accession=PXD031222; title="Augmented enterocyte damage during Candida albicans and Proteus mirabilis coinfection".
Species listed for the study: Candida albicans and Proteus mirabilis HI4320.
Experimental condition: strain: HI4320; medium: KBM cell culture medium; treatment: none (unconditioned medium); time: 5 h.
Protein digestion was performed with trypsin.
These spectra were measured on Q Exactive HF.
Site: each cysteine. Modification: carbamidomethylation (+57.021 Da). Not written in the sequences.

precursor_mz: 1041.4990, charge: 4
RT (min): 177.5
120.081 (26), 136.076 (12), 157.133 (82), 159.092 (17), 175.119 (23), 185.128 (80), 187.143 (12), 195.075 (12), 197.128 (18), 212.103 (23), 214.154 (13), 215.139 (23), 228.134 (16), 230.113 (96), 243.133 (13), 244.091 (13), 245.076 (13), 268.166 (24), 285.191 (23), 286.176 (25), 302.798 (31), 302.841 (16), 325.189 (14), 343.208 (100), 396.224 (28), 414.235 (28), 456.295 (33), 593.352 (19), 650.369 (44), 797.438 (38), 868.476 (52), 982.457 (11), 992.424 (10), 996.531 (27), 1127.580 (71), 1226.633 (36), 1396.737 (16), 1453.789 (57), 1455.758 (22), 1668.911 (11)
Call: ALTQIEDFNEAFGTHFSDEEVDTIGGLVMQAFGHLPAR - very likely
Modifications: none; Monoisotopic mass: 4161.9742 Da; Error: -1.8 ppm; Bond coverage: 15 of 37; Organism: Proteus mirabilis
Assigned peaks: {"175.119": "y1", "343.208": "y3", "456.295": "y4", "593.352": "y5", "650.369": "y6", "797.438": "y7", "868.476": "y8", "996.531": "y9", "1127.580": "y10", "1226.633": "y11", "1396.737": "y13", "1453.789": "y14", "185.128": "b2", "286.176": "b3", "414.235": "b4", "268.166": "b3-H2O", "396.224": "b4-H2O", "157.133": "a2", "187.143": "LT-CO internal", "197.128": "LT-H2O internal", "212.103": "TQ-H2O internal", "215.139": "LT internal", "228.134": "IGG internal", "230.113": "TQ internal", "243.133": "IE internal", "244.091": "NE internal", "245.076": "ED internal", "120.081": "imm F"}